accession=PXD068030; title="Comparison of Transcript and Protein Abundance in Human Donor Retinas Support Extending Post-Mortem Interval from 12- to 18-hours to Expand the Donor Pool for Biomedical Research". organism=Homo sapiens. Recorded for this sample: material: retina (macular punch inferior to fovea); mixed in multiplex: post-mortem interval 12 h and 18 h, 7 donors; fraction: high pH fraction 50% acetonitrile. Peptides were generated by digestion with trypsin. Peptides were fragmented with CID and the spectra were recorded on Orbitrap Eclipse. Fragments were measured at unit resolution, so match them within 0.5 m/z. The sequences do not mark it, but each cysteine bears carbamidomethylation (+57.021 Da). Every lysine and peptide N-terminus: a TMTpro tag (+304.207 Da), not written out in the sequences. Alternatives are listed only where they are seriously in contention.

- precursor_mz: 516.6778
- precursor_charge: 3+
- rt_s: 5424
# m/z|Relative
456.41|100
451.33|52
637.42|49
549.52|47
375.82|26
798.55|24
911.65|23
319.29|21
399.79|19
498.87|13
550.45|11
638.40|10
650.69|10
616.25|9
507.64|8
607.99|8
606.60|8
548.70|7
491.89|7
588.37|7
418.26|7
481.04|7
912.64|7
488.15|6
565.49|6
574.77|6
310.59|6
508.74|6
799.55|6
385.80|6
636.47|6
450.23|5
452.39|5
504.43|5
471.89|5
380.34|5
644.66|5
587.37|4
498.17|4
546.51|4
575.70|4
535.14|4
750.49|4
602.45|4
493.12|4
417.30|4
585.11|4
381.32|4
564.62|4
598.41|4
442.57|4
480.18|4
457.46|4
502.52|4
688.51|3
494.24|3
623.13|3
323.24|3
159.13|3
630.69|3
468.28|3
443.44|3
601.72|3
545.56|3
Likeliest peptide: LIGPILWK
Confidence: confident
Mods: only the fixed ones
Formula: C64[13C]14H128N12[15N]4O15
Cleavages seen: 5 of 7
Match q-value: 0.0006
Source protein: Isoform 2 of Histone H2B type 2-F (H2BC18, Q5QNW6-2)
Position in protein: 127-134
Ion assignments: 456.41 -> b6^2+, 451.33 -> y1, 637.42 -> y2, 549.52 -> b7^2+, 375.82 -> y3^2+, 798.55 -> b5, 911.65 -> b6, 319.29 -> y2^2+, 399.79 -> b5^2+, 638.40 -> y2 isotope, 588.37 -> b3, 418.26 -> b1, 912.64 -> b6 isotope, 799.55 -> b5 isotope, 452.39 -> y1 isotope, 750.49 -> y3, 159.13 -> imm W